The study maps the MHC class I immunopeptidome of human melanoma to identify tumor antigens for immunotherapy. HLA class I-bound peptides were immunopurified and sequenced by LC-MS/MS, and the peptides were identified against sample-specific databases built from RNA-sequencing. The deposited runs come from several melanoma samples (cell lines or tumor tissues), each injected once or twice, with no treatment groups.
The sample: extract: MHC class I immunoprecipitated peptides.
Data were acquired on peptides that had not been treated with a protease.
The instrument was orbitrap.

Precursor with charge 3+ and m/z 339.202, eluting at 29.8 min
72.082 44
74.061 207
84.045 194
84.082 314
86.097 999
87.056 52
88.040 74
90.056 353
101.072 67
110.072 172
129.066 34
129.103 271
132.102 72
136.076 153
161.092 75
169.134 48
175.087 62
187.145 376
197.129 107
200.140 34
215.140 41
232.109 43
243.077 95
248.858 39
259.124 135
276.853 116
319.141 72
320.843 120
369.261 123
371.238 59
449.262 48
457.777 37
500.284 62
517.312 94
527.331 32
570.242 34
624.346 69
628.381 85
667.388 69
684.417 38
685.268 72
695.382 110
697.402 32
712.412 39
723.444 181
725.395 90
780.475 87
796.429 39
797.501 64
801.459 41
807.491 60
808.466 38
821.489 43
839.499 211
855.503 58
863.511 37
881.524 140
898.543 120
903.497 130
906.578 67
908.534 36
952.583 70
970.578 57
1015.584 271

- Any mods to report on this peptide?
  The answer is no.

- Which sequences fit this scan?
  TIREKINAA
Estimated confidence: 99%

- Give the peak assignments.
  {"90.056": "y1", "161.092": "y2", "801.459": "y7", "457.777": "y8++", "215.140": "b2", "371.238": "b3", "500.284": "b4", "628.381": "b5", "855.503": "b7", "449.262": "y8-NH3++", "197.129": "b2-H2O", "723.444": "b6-H2O", "908.534": "b8-H2O", "74.061": "a1", "187.145": "a2", "527.331": "IREK internal", "84.045": "E-H2O immonium", "84.082": "K-NH3 immonium", "86.097": "L/I immonium", "87.056": "N immonium"}

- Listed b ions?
  b2, b3, b4, b5 and b7.

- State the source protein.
  CDK5 regulatory subunit-associated protein 3 (CDK5RAP3, Q96JB5), residues 36 to 44.

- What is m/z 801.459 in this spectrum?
  The ion observed at m/z 801.459 is y7. It represents the last 7 residues (REKINAA), charge 1+.